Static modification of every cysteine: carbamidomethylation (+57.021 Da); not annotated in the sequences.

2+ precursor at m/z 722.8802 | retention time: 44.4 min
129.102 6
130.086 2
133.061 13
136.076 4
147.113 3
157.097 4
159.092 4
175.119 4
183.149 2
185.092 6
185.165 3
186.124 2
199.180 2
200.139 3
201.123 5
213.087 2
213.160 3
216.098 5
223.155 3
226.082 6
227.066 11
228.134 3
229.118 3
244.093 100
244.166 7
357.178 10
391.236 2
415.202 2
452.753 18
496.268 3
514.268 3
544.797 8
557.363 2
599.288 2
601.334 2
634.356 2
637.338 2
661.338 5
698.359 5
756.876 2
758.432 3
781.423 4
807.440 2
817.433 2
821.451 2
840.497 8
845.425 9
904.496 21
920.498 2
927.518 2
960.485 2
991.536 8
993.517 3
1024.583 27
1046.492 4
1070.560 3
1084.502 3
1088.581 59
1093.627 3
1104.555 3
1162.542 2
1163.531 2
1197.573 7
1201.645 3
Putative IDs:
* DQIPSPGLM(+15.99)VFPK (0.99)
Monoisotopic mass: 1443.7432 Da; Bonds covered: 9 of 12; Organism: Homo sapiens; Measured neutral mass: 1443.746 Da
Peak identities:
129.102 6 y1-H2O
130.086 2 y1-NH3
133.061 13 none
136.076 4 none
147.113 3 y1
157.097 4 int. PS-CO
159.092 4 none
175.119 4 none
183.149 2 none
185.092 6 int. PS
185.165 3 none
186.124 2 none
199.180 2 none
200.139 3 none
201.123 5 none
213.087 2 none
213.160 3 none
216.098 5 a2
223.155 3 none
226.082 6 b2-H2O
227.066 11 b2-NH3
228.134 3 none
229.118 3 none
244.093 100 b2
244.166 7 y2
357.178 10 b3
391.236 2 y3
415.202 2 int. PGLM(+15.99)
452.753 18 y8 2+
496.268 3 y9 2+
514.268 3 int. PGLM(+15.99)V
544.797 8 y10 2+
557.363 2 none
599.288 2 int. PSPGLM(+15.99)
601.334 2 y11 2+
634.356 2 none
637.338 2 y5
661.338 5 int. PGLM(+15.99)VF
698.359 5 none
756.876 2 none
758.432 3 none
781.423 4 none
807.440 2 y7
817.433 2 none
821.451 2 none
840.497 8 y8-CH4SO
845.425 9 none
904.496 21 y8
920.498 2 none
927.518 2 none
960.485 2 none
991.536 8 y9
993.517 3 none
1024.583 27 y10-CH4SO
1046.492 4 none
1070.560 3 y10-H2O
1084.502 3 none
1088.581 59 y10
1093.627 3 none
1104.555 3 none
1162.542 2 none
1163.531 2 none
1197.573 7 none
1201.645 3 none

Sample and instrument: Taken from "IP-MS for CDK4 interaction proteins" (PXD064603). The sample is from Homo sapiens. Digestion was done with trypsin. Spectra were acquired by HCD fragmentation; the instrument was Orbitrap Fusion Lumos.